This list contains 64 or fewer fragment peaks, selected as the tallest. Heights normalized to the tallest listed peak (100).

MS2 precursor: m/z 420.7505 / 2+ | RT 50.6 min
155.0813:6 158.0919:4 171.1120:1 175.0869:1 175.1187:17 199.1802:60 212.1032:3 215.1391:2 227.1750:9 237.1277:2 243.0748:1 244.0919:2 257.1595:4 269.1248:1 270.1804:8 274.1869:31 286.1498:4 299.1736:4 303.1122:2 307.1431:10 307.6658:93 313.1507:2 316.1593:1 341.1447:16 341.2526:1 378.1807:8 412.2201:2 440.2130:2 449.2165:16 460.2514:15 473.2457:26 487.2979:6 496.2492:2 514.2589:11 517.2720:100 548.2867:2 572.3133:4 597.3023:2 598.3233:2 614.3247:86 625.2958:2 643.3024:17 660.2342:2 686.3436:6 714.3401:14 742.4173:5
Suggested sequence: LIPGGEVR
Chance of being right: 99%
Also possible: none found
Formula: C37H65N11O11
Matched intensity: 73%
Backbone bonds with an ion: 5 of 7
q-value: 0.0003
Source protein: Glutamine--tRNA ligase (glnS, Q9I2U8)
Protein's organism: Pseudomonas aeruginosa
Neutral mass: 839.486 Da
Assignments: y5 (517.2720), y6^2 (307.6658), y6 (614.3247), a2 (199.1802), y2 (274.1869), y1 (175.1187), internal PGGE (341.1447), y4 (460.2514), b2 (227.1750), internal PG (155.0813), y1-NH3 (158.0919), y2-NH3 (257.1595), internal PGG (212.1032), internal GGE (244.0919), y6-NH3 (597.3023), internal PGGEV (440.2130)

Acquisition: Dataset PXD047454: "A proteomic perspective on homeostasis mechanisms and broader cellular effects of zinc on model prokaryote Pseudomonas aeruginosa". The origin of the sample is Pseudomonas aeruginosa PAO1. Experimental condition: material: cells; medium: M9 minimal medium; time: 16 h (mid-log phase). Protease used: trypsin. The mass spectrometer was Q Exactive.